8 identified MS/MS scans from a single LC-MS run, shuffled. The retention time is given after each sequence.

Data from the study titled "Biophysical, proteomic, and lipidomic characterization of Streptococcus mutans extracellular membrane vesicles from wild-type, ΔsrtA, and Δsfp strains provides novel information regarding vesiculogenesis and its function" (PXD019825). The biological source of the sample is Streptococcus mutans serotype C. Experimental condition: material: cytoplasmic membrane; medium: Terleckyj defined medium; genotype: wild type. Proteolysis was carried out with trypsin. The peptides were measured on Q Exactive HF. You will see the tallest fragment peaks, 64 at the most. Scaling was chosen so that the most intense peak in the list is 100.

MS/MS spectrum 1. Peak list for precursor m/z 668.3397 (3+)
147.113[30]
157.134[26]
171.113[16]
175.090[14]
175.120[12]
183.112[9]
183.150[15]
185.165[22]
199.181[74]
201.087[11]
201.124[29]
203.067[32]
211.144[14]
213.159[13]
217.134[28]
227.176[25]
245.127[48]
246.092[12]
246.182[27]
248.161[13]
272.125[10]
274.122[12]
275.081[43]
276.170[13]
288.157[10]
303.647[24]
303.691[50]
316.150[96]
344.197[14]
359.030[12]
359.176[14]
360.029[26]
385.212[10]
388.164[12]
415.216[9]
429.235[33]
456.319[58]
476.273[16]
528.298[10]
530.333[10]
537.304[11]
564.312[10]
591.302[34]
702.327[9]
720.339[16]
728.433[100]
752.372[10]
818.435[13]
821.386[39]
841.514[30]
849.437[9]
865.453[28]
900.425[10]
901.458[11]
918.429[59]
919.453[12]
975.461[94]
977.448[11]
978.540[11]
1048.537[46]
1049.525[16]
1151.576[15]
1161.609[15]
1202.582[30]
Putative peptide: SDLIVLC[Carbamidomethyl]GGLGPTEDDLTK, probability 99%
Assignments:
y1+: 147.113
y2+: 248.161
y4+: 476.273
y5+: 591.302
y6+: 720.339
y7+: 821.386
y8+: 918.429
y9+: 975.461
y12+: 1202.582
b2+: 203.067
b3+: 316.150
b4+: 429.235
b5+: 528.298
y6-H2O+: 702.327
y8-H2O+: 900.425
a3+: 288.157
internal C[Carbamidomethyl]GG: 275.081
internal LC[Carbamidomethyl]GG: 388.164
tR = 96.1 min

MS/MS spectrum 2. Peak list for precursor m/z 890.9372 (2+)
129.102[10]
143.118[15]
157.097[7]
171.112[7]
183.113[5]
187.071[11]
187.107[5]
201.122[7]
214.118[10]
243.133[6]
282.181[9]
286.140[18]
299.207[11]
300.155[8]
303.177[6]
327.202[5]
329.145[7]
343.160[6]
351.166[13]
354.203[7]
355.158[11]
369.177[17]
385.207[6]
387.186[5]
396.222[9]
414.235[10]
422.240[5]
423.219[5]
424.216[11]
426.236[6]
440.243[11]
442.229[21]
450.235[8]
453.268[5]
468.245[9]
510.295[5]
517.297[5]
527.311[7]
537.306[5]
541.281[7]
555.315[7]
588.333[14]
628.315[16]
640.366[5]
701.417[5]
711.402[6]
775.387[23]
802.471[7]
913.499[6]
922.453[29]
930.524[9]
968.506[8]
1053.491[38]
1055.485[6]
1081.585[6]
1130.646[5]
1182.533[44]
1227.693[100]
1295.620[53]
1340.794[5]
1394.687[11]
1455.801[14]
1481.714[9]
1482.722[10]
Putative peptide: EGLSVLEMFFSTHGAR, probability 99%
Assignments:
y3+: 303.177
y5+: 541.281
y6+: 628.315
y7+: 775.387
y8+: 922.453
y9+: 1053.491
y10+: 1182.533
y11+: 1295.620
y12+: 1394.687
y13+: 1481.714
b2+: 187.071
b3+: 300.155
b4+: 387.186
b4-H2O+: 369.177
b5-H2O+: 468.245
y13+ isotope: 1482.722
Probable co-eluting peptide: GVGIDIPTVQTIAQEIK [z=2] - b2+ 157.097, b3+ 214.118, b4+ 327.202, b5+ 442.229, y4+ 517.297, b6+ 555.315, y5+ 588.333, y6+ 701.417, y7+ 802.471, y8+ 930.524, b11+ 1081.585, y10+ 1130.646, y11+ 1227.693, y13+ 1455.801
tR = 109.8 min

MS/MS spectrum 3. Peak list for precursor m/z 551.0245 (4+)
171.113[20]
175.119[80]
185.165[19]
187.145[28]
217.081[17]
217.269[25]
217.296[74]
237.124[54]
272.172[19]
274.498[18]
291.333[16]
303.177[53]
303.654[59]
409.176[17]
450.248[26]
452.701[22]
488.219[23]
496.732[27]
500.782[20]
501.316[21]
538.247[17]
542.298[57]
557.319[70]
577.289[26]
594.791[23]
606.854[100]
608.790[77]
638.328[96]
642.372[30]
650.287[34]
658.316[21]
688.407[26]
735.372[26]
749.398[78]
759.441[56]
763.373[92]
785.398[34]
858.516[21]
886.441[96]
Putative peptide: DRYGSTHSAQIVTFSTFGAR, probability 99%
Assignments:
y1+: 175.119
y3+: 303.177
y4+: 450.248
y6+: 638.328
y7+: 785.398
y8+: 886.441
b8++: 452.701
b9++: 488.219
b11++: 608.790
b12++: 658.316
tR = 58.5 min

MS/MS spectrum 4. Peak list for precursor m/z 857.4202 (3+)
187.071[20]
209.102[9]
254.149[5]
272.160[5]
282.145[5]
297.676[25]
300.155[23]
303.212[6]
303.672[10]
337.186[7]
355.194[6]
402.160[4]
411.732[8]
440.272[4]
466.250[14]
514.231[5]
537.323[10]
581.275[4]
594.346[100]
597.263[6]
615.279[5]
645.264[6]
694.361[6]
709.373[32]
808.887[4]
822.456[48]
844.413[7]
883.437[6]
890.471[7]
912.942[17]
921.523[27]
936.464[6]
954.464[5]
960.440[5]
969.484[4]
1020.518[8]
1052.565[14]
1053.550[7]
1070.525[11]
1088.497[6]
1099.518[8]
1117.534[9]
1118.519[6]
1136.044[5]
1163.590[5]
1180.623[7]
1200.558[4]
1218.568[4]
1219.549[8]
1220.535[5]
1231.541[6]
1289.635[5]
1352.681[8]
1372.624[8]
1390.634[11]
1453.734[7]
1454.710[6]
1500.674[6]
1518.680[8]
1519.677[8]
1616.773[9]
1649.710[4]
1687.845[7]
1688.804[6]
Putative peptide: EGLMTTIHAYTGDQMVLDGPHRK, probability 99%
Assignments:
y2+: 303.212
y3+: 440.272
y4+: 537.323
y5+: 594.346
y5++: 297.676
y6+: 709.373
y6++: 355.194
y7+: 822.456
y7++: 411.732
y8+: 921.523
y9+: 1052.565
y10+: 1180.623
y12+: 1352.681
y13+: 1453.734
y14+: 1616.773
y14++: 808.887
y15++: 844.413
y16++: 912.942
y17++: 969.484
y19++: 1070.525
y20++: 1136.044
b2+: 187.071
b3+: 300.155
b8+: 883.437
b9+: 954.464
b10+: 1117.534
b11+: 1218.568
b13+: 1390.634
b14+: 1518.680
b15+: 1649.710
y10-NH3+: 1163.590
b3-H2O+: 282.145
b5-H2O+: 514.231
b6-H2O+: 615.279
b9-H2O+: 936.464
b10-H2O+: 1099.518
b11-H2O+: 1200.558
b13-H2O+: 1372.624
b14-H2O+: 1500.674
a3+: 272.160
internal HA: 209.102
internal TGDQ: 402.160
b14+ isotope: 1519.677
tR = 66.4 min

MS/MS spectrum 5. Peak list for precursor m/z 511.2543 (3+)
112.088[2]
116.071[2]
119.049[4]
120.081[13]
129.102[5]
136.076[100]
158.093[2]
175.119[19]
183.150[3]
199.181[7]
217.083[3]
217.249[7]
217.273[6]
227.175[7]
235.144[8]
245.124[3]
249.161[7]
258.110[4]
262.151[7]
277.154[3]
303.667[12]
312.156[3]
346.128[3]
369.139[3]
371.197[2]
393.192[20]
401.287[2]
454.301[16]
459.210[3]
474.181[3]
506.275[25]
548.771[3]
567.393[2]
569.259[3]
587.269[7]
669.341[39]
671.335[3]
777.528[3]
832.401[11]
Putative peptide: ISEEQLYYLMSR, probability 99%
Assignments:
y1+: 175.119
y2+: 262.151
y3+: 393.192
y4+: 506.275
y5+: 669.341
y6+: 832.401
b4+: 459.210
b5+: 587.269
y1-NH3+: 158.093
y2-NH3+: 245.124
b3-H2O+: 312.156
b5-H2O+: 569.259
internal SE: 217.083
internal LY-CO: 249.161
internal EQ: 258.110
internal LY: 277.154
internal SEEQ: 474.181
imm. R-NH3: 112.088
imm. Y: 136.076
tR = 90.2 min

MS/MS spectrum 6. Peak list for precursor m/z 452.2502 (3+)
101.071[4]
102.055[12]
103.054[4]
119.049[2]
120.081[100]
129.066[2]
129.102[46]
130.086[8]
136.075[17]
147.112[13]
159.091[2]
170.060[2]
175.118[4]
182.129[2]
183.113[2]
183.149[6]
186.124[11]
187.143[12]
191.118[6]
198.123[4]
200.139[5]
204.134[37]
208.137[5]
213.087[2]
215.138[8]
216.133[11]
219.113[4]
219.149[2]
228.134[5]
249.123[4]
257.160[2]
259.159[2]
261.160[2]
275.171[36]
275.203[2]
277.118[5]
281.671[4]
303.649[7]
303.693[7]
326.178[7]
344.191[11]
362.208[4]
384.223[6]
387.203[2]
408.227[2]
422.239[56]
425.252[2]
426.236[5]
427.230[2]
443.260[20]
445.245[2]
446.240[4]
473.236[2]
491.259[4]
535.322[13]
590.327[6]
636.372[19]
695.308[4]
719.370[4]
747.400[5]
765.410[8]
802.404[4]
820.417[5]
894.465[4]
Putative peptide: SKQVFETIFAGK, probability 99%
Assignments:
y1+: 147.112
y2+: 204.134
y3+: 275.171
y4+: 422.239
y5+: 535.322
y6+: 636.372
y7+: 765.410
b2+: 216.133
b3+: 344.191
b4+: 443.260
b5+: 590.327
b6+: 719.370
b7+: 820.417
y1-H2O+: 129.102
y1-NH3+: 130.086
y2-H2O+: 186.124
y3-H2O+: 257.160
y7-H2O+: 747.400
y8-H2O+: 894.465
b2-H2O+: 198.123
b3-H2O+: 326.178
b4-H2O+: 425.252
b4-NH3+: 426.236
b7-H2O+: 802.404
internal AG: 129.066
internal TI-CO: 187.143
internal FA-CO: 191.118
internal QV-CO: 200.139
internal TI: 215.138
internal FA: 219.113
internal QV: 228.134
internal FE-CO: 249.123
internal IF: 261.160
internal FE: 277.118
internal TIF: 362.208
imm. Q: 101.071
imm. E: 102.055
imm. F: 120.081
tR = 55.3 min

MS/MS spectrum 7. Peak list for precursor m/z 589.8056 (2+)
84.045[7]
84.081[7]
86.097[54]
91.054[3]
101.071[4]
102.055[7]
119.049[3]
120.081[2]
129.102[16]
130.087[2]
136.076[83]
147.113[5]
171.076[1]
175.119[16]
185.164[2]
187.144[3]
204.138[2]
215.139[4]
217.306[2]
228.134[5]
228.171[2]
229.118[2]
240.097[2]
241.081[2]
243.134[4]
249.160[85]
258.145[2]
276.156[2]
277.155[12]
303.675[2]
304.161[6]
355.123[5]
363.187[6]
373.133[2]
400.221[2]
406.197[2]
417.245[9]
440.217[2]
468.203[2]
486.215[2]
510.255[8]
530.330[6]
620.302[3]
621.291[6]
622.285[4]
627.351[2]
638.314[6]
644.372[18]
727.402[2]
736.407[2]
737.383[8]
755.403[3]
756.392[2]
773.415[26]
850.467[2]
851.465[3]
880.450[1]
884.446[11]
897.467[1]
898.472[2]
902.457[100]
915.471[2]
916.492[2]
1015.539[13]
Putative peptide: YIEENLLER, probability 99%
Assignments:
y1+: 175.119
y2+: 304.161
y3+: 417.245
y4+: 530.330
y5+: 644.372
y6+: 773.415
y7+: 902.457
y8+: 1015.539
b2+: 277.155
b3+: 406.197
y3-NH3+: 400.221
y5-NH3+: 627.351
y6-H2O+: 755.403
y6-NH3+: 756.392
y7-H2O+: 884.446
a2+: 249.160
internal IE-CO: 215.139
internal NL: 228.134
internal IE: 243.134
internal EEN-H2O: 355.123
internal EEN: 373.133
imm. E-H2O: 84.045
imm. L/I: 86.097
imm. E: 102.055
imm. Y: 136.076
Probable co-eluting peptide: VKLEQESTLVQFSEK [z=3] - y1+ 147.113, b2+ 228.171, y2+ 276.156, y3+ 363.187, y4+ 510.255, y5+ 638.314, b6+ 727.402, y6+ 737.383, y7+ 850.467, b8+ 915.471
tR = 55.0 min

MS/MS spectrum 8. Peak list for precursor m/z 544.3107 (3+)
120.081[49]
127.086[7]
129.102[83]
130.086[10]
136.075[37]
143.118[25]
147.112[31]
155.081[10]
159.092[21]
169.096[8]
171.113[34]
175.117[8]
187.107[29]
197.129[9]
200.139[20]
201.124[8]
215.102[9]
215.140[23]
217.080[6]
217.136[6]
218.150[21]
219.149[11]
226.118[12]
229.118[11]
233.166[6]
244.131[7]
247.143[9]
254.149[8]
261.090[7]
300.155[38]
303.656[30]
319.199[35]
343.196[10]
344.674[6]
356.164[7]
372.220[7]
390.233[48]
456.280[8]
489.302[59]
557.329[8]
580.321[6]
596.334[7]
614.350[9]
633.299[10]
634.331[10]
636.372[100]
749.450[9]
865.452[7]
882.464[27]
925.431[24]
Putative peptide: VDKITGPGNIFVATAK, probability 99%
Assignments:
y1+: 147.112
y2+: 218.150
y3+: 319.199
y4+: 390.233
y5+: 489.302
y6+: 636.372
y7+: 749.450
b2+: 215.102
b3+: 343.196
b4+: 456.280
b5+: 557.329
b6+: 614.350
b9+: 882.464
y1-H2O+: 129.102
y1-NH3+: 130.086
y2-H2O+: 200.139
y2-NH3+: 201.124
y4-H2O+: 372.220
b6-H2O+: 596.334
a2+: 187.107
internal GP-CO: 127.086
internal VA-CO: 143.118
internal GP: 155.081
internal VA: 171.113
internal IT-H2O: 197.129
internal IT: 215.140
internal FV-CO: 219.149
internal FV: 247.143
imm. F: 120.081
tR = 56.5 min